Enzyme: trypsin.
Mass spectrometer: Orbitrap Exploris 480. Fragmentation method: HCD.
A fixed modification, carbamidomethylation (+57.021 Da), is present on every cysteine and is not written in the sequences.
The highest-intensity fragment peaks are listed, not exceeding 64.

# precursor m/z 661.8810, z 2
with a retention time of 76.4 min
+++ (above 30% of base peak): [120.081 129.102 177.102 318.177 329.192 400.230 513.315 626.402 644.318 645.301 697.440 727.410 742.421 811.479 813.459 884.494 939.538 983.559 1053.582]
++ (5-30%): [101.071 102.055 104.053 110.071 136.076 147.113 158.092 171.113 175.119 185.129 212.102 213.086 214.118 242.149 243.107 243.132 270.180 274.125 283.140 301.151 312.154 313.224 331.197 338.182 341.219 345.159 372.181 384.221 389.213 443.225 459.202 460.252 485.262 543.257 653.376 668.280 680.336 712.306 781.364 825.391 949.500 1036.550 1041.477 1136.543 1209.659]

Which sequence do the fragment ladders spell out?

With a charge of 2+, the precursor at m/z 661.8810 amounts to 1321.747 Da as a neutral molecule.

y series from the C-terminal end, starting value H2O + H+ (19.018):
y1 175.119: +156.101 = R
y3 329.192: +154.073 = a gap, perhaps G + P
y4 400.230: +71.038 = A
y5 513.315: +113.085 = L/I
y6 626.402: +113.087 = L/I
y7 697.440: +71.038 = A
y8 811.479: +114.039 = N
y9 939.538: +128.059 = Q
y10 1053.582: +114.044 = N
y12 1209.659: +156.077 = a gap, perhaps G + V
The whole peptide (MH+) lies 113.10 above the last y ion, matching L/I

b series, reading in from the N-terminus, initial value a proton (1.007):
b2 171.113: +170.106 = a gap, perhaps A + V, or G + L/I
b3 270.180: +99.067 = V
b4 384.221: +114.041 = N

From b 171.113, y 1209.659 and the neutral mass: 57.01 = G

These singly charged ions give only part of the sequence: LGVNQNALLA<154.073>R. I and L are not distinguished.

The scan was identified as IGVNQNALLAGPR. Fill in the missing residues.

154.073 = GP (calculated 154.074)
The peptide's calculated mass is 1321.747 Da.

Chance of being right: 99%
Ion assignments: 175.119 (y1), 329.192 (y3), 400.230 (y4), 513.315 (y5), 626.402 (y6), 697.440 (y7), 811.479 (y8), 939.538 (y9), 1053.582 (y10), 1209.659 (y12), 171.113 (b2), 270.180 (b3), 384.221 (b4), 158.092 (y1-NH3), 1036.550 (y10-NH3), 680.336 (b7-NH3), 653.376 (precursor-NH3 2+), 101.071 (imm(Q))
Probably mixed in: IAGVVAAPASQLAR, 2+, precursor 662.39. Ions: 185.129 (b2), 242.149 (b3), 341.219 (b4), 742.421 (y7), 813.459 (y8), 884.494 (y9), 983.559 (y10)